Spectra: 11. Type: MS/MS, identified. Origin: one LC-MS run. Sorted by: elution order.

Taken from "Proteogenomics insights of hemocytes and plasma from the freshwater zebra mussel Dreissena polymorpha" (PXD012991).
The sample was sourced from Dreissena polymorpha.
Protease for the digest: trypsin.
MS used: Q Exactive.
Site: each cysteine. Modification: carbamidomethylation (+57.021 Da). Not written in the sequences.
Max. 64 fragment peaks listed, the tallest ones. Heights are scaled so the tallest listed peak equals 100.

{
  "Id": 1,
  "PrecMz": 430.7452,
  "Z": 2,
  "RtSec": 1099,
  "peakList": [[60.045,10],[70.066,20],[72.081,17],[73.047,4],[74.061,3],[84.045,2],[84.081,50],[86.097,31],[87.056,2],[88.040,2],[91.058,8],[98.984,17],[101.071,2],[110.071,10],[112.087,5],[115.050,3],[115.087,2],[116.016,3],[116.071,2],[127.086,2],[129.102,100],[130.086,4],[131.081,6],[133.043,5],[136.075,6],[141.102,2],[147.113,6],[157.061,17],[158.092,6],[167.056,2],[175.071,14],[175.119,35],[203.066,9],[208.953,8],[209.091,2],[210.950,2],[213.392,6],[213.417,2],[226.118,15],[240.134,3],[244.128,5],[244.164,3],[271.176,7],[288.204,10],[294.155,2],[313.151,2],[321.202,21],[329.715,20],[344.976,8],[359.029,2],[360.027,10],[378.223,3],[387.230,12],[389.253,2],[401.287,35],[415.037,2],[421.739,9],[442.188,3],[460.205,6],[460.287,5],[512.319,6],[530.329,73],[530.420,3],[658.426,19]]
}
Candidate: SDKELLR
P(correct): 99%
Other candidates: nothing close
Mods: none; Formula: C36H65N11O13; Calculated mass: 859.4763 Da; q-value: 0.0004; Source protein: Uncharacterized protein (DPMN_026635, A0A9D4LRI0); Location: 101-107; Species: Dreissena polymorpha; Observed mass: 859.476 Da
Assigned peaks: a1 60.05, E-H2O immonium 84.05, K-NH3 immonium 84.08, L/I immonium 86.10, D immonium 88.04, R-NH3 immonium 112.09, y1-NH3 158.09, a2 175.07, y1 175.12, b2 203.07, internal-DK 244.13, y2-NH3 271.18, y2 288.20, b3-H2O 313.15, y5-NH3++ 321.20, y5++ 329.72, y6-H2O++ 378.22, y6++ 387.23, y3 401.29, precursor-H2O++ 421.74, b4-H2O 442.19, b4 460.21, y4-H2O 512.32, y4 530.33, y5 658.43

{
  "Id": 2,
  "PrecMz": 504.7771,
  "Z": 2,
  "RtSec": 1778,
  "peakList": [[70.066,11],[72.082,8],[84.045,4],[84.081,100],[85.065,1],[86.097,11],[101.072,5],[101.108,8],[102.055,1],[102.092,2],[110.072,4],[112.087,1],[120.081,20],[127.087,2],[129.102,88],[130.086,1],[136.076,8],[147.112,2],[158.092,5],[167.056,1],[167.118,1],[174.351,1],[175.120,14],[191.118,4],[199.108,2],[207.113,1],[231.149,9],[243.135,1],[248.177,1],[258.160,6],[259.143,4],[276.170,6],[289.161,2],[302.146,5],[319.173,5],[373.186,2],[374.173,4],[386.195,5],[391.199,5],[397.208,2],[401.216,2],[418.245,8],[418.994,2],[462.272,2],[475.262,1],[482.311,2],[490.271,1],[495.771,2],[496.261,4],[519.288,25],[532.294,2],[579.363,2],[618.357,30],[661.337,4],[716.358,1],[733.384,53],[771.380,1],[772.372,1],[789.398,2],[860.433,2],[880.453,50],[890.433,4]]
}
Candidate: KFDVTVSGR
P(correct): 99%
Other candidates: nothing close
Mods: none; Formula: C44H73N13O14; Calculated mass: 1007.5400 Da; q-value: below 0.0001; Observed mass: 1007.540 Da
Assigned peaks: V immonium 72.08, K-NH3 immonium 84.08, a1 101.11, R-NH3 immonium 112.09, F immonium 120.08, y1-NH3 158.09, y1 175.12, a2 248.18, b2-H2O 258.16, b2-NH3 259.14, b2 276.17, y3-NH3 302.15, y3 319.17, b3-H2O 373.19, b3-NH3 374.17, b3 391.20, y4-NH3 401.22, y4 418.25, a4 462.27, b4 490.27, precursor-H2O++ 495.77, precursor-NH3++ 496.26, y5 519.29, y6 618.36, y7-NH3 716.36, y7 733.38, y8 880.45

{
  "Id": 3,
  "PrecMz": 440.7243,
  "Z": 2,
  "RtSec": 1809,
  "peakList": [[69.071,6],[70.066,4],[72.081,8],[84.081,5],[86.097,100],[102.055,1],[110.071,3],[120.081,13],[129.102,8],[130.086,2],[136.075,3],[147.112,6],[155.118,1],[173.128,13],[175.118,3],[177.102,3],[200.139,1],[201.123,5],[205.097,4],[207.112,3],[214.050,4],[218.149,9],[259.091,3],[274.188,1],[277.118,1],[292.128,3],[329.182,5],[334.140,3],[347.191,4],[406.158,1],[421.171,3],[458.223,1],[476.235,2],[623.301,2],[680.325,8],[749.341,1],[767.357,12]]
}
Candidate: LSQEFEK
P(correct): 90%
Other candidates: nothing close
Mods: none; Formula: C39H61N9O14; Calculated mass: 879.4338 Da; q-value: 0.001; Observed mass: 879.434 Da
Assigned peaks: K-NH3 immonium 84.08, L/I immonium 86.10, E immonium 102.06, F immonium 120.08, y1-H2O 129.10, y1-NH3 130.09, y1 147.11, a2 173.13, b2 201.12, internal-EF 277.12, b3 329.18, internal-EFE 406.16, b4 458.22, y5 680.33, y6-H2O 749.34, y6 767.36

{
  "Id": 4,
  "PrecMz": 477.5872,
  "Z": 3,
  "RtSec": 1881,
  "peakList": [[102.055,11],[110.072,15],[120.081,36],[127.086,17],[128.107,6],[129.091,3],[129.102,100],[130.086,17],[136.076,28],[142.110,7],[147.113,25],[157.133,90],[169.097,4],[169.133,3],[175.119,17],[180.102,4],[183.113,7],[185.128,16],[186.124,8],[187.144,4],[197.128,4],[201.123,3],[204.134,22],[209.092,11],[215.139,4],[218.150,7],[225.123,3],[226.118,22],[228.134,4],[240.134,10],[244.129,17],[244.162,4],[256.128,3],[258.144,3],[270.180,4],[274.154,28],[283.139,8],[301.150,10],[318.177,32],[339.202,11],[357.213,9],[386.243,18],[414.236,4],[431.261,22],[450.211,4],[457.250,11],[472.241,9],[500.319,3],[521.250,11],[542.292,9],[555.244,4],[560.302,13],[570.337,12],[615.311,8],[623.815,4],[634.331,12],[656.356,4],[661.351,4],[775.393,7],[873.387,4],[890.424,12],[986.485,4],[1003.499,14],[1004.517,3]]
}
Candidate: AIDKLDNTEINGK
P(correct): 99%
Other candidates: nothing close
Mods: none; Formula: C60H103N17O23; Calculated mass: 1429.7413 Da; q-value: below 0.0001; Source protein: RRM domain-containing protein (DPMN_096810, A0A9D4L936); Location: 195-207; Species: Dreissena polymorpha; Observed mass: 1429.740 Da
Assigned peaks: E immonium 102.06, y1-H2O 129.10, y1-NH3 130.09, y1 147.11, a2 157.13, b2 185.13, y2-H2O 186.12, y2 204.13, y3-NH3 301.15, y3 318.18, internal-IDK 357.21, y4-NH3 414.24, y4 431.26, internal-DKLD 472.24, y5-H2O 542.29, y5 560.30, y11++ 623.82, b6 656.36, y6 661.35, y7 775.39, y8-NH3 873.39, y8 890.42, y9-NH3 986.49, y9 1003.50

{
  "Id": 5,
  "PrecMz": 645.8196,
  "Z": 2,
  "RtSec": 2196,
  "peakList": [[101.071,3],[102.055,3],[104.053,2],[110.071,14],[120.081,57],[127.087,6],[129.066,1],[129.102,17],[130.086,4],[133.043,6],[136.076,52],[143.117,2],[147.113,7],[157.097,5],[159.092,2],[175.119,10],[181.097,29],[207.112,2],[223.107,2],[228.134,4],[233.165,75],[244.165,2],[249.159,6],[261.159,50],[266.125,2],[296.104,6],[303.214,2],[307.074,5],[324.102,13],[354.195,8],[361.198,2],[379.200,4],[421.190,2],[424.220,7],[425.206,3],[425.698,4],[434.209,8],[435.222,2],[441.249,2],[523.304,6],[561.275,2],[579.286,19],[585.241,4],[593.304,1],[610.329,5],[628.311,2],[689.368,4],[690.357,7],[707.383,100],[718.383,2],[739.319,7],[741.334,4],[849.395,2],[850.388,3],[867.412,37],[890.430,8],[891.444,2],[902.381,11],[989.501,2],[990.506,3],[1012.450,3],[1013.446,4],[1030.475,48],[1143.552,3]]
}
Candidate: FLYCPSGYRK
P(correct): 99%
Other candidates: nothing close
Mods: only the fixed ones; Formula: C60H87N15O15S; Calculated mass: 1289.6227 Da; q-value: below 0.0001; Source protein: Uncharacterized protein (DPMN_026205, A0A9D4LQP6); Location: 58-67; Species: Dreissena polymorpha; Observed mass: 1289.625 Da
Assigned peaks: F immonium 120.08, y1-H2O 129.10, y1-NH3 130.09, C(cam) immonium 133.04, Y immonium 136.08, y1 147.11, a2 233.17, b2 261.16, internal-YC-CO 296.10, y2 303.21, internal-YC 324.10, y6++ 354.20, b3 424.22, y7-H2O++ 425.21, y7-NH3++ 425.70, y7++ 434.21, internal-PSGYR 561.28, y5-NH3 593.30, y5 610.33, y6-H2O 689.37, y6-NH3 690.36, y6 707.38, y7-H2O 849.40, y7-NH3 850.39, y7 867.41, y8-NH3 1013.45, y8 1030.48, y9 1143.55

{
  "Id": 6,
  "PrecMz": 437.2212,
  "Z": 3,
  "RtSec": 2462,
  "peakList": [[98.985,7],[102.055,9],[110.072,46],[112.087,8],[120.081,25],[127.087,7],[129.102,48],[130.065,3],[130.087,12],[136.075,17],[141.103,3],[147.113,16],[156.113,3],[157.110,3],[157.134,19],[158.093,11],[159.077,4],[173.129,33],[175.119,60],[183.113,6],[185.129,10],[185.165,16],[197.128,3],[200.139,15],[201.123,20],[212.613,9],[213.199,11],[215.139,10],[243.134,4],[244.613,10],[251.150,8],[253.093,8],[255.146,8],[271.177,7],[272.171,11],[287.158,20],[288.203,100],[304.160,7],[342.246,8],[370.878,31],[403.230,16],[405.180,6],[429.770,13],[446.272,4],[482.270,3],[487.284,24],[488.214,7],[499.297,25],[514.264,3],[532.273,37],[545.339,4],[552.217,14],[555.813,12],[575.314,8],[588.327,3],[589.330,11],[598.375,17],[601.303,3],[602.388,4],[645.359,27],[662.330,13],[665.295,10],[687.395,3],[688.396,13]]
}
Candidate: M[+15.9949]KEM[+15.9949]ILEDLR
P(correct): 99%
Other candidates: nothing close
Mods: oxidation on M1 and oxidation on M4; Formula: C54H96N14O19S2; Calculated mass: 1308.6418 Da; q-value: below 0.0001; Source protein: EF-hand domain-containing protein (DPMN_034142, A0A9D4M6Z6); Location: 394-403; Species: Dreissena polymorpha; Observed mass: 1308.642 Da
Assigned peaks: E immonium 102.06, R-NH3 immonium 112.09, y1-H2O 157.11, y1-NH3 158.09, y1 175.12, y2-NH3 271.18, y2 288.20, y3 403.23, b3 405.18, b4-CH4SO 488.21, y4-H2O 514.26, y4 532.27, b4 552.22, b5-CH4SO 601.30, y5 645.36, b5 665.30

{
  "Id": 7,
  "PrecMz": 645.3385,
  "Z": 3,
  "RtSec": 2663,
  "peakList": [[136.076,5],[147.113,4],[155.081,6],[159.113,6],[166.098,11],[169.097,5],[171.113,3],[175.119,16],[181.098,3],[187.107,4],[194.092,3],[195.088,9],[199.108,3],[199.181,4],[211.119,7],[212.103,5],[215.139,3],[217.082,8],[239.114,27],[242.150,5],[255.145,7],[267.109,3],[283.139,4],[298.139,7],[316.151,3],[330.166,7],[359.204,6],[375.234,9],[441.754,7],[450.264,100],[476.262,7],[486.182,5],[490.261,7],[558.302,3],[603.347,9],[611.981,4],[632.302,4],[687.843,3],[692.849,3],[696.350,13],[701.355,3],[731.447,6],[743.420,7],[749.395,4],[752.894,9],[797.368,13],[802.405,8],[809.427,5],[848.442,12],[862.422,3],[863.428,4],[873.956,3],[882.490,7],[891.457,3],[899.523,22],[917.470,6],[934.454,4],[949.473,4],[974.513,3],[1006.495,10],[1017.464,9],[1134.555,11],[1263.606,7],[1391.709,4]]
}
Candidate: HTPTLGPDTDPGLRPGFR
P(correct): 90%
Other candidates: nothing close
Mods: none; Formula: C85H132N26O26; Calculated mass: 1932.9806 Da; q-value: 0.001; Source protein: Proteasome activator complex subunit 4-like HEAT repeat-like domain-containing protein (DPMN_099434, A0A9D4LFH4); Location: 25-42; Species: Dreissena polymorpha; Observed mass: 1932.994 Da
Assigned peaks: internal-GP 155.08, internal-LG 171.11, y1 175.12, internal-TP-H2O 181.10, internal-TP 199.11, a2 211.12, internal-TL 215.14, internal-DT 217.08, b2 239.11, y8-NH3++ 441.75, y8++ 450.26, y4 476.26, y10++ 558.30, y13++ 692.85, y14++ 749.40, y16++ 848.44, y8-NH3 882.49, y8 899.52, b10-H2O 1017.46
Probably co-isolated: VSELIKECNEKLDSLR (3+, m/z 645.01): b2 187.11, b3 316.15, y3 375.23, y4 490.26, y5 603.35, y9 1134.56, y10 1263.61

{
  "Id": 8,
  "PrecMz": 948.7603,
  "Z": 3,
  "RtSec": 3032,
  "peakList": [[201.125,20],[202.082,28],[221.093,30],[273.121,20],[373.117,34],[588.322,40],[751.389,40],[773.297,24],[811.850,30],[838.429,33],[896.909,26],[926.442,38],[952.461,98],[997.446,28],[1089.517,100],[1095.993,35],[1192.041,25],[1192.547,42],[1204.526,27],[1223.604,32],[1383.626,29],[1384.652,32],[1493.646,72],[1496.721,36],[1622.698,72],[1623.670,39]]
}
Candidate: YGSGSGQQSVTAVESSDDHNSYWQVR
P(correct): 90%
Other candidates: nothing close
Mods: none; Formula: C119H174N36O46; Calculated mass: 2843.2383 Da; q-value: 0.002; Observed mass: 2843.259 Da
Assigned peaks: internal-VT 201.13, internal-NS 202.08, b2 221.09, internal-SGQ 273.12, y4 588.32, y5 751.39, y13++ 811.85, y6 838.43, y15++ 896.91, y7 952.46, y8 1089.52, y19-NH3++ 1095.99, y9 1204.53, y12 1493.65, y13 1622.70, b17-NH3 1623.67

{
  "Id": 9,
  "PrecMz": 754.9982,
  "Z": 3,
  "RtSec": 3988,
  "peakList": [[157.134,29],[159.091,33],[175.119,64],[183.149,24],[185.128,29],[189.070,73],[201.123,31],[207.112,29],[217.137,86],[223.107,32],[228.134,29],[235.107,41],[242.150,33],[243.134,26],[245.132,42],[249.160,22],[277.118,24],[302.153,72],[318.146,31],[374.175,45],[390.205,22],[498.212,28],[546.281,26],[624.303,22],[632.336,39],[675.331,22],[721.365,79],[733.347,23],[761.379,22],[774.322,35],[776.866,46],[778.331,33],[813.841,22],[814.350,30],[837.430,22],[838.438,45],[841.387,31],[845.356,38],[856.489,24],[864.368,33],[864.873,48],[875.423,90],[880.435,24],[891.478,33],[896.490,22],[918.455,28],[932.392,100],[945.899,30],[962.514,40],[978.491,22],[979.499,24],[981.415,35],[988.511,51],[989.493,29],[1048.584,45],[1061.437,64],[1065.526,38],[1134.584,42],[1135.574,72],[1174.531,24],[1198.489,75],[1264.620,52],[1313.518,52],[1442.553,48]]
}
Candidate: MGIAYTALEDHESAFECYR
P(correct): 99%
Other candidates: nothing close
Mods: only the fixed ones; Formula: C98H143N25O33S2; Calculated mass: 2261.9722 Da; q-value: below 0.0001; Source protein: SGTA homodimerisation domain-containing protein (DPMN_081210, A0A9D3Y5L1); Location: 168-186; Species: Dreissena polymorpha; Observed mass: 2261.973 Da
Assigned peaks: y1 175.12, b2 189.07, internal-GIA 242.15, b3 302.15, y3 498.21, y5 774.32, y12++ 778.33, y13++ 813.84, y13++ iso1 814.35, y6 845.36, y14++ 864.37, y14++ iso1 864.87, y7 932.39, y15++ 945.90, y16++ 981.42, y8 1061.44, y9 1198.49, y10 1313.52, y11 1442.55
Probably co-isolated: MLEFINEGETVAR (2+, m/z 754.87): b2 245.13, b3 374.18, y6 632.34, y7 761.38, y8 875.42, y10 1135.57, y11 1264.62

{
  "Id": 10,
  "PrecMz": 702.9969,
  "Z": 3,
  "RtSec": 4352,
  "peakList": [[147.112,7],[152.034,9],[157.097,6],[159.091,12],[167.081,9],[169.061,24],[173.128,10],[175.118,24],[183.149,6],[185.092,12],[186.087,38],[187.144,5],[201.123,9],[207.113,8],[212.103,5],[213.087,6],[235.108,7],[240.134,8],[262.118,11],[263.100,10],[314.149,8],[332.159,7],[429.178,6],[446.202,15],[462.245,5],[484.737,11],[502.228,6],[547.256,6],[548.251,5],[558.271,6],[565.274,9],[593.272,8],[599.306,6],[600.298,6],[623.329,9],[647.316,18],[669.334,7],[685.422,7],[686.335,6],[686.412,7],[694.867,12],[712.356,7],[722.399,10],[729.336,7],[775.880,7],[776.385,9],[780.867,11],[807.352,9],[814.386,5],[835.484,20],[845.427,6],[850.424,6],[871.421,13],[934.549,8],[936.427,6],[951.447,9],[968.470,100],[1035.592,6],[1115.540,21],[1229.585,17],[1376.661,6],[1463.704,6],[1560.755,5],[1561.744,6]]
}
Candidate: GQFDVPSFNFPGQSHTWR
P(correct): 99%
Other candidates: nothing close
Mods: none; Formula: C97H131N27O27; Calculated mass: 2105.9708 Da; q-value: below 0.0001; Source protein: Uncharacterized protein (DPMN_029932, A0A9D4LZK1); Location: 95-112; Species: Dreissena polymorpha; Observed mass: 2105.969 Da
Assigned peaks: internal-PS-CO 157.10, W immonium 159.09, internal-PS-H2O 167.08, b2-NH3 169.06, y1 175.12, internal-PS 185.09, b2 186.09, internal-SF-CO 207.11, internal-SF 235.11, internal-FN 262.12, internal-FD 263.10, internal-PSF-H2O 314.15, internal-PSF 332.16, internal-PSFN 446.20, y3 462.25, y8++ 484.74, b5 547.26, y9++ 558.27, internal-PSFNF 593.27, y4 599.31, y5 686.34, y13++ 780.87, y6 814.39, y7 871.42, y8-NH3 951.45, y8 968.47, y9 1115.54, y10 1229.59, y11 1376.66, y12 1463.70, y13 1560.76

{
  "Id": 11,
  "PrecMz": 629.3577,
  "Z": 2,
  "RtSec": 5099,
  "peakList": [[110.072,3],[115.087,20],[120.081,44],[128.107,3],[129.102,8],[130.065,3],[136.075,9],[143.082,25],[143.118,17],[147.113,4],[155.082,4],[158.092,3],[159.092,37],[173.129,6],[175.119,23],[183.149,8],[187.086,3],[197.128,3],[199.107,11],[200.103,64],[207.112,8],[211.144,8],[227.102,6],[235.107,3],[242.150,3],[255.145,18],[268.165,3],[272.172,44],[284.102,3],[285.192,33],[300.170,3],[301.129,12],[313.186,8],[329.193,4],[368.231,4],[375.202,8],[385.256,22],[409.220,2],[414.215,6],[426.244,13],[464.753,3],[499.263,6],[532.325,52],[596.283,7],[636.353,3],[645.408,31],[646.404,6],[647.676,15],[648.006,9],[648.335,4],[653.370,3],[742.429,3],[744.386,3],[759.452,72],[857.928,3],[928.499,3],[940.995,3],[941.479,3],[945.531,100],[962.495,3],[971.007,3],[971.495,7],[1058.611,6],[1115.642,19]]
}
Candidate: AAGLWNLFLPR
P(correct): 99%
Other candidates: nothing close
Mods: none; Formula: C61H92N16O13; Calculated mass: 1256.7030 Da; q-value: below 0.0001; Source protein: Acyl-CoA dehydrogenase (DPMN_187919, A0A9D4DPW6); Location: 65-75; Species: Dreissena polymorpha; Observed mass: 1256.701 Da
Assigned peaks: a2 115.09, F immonium 120.08, b2 143.08, y1-NH3 158.09, W immonium 159.09, y1 175.12, internal-LP-CO 183.15, b3 200.10, internal-LP 211.14, internal-AGL 242.15, y2-NH3 255.15, y2 272.17, a4 285.19, internal-LW 300.17, internal-WN 301.13, b4 313.19, y3-NH3 368.23, internal-NLF 375.20, y3 385.26, internal-LWN 414.22, y7-NH3++ 464.75, b5 499.26, y4 532.33, b6-NH3 596.28, y5 645.41, y6-NH3 742.43, y6 759.45, y7-NH3 928.50, y7 945.53, y8 1058.61, y9 1115.64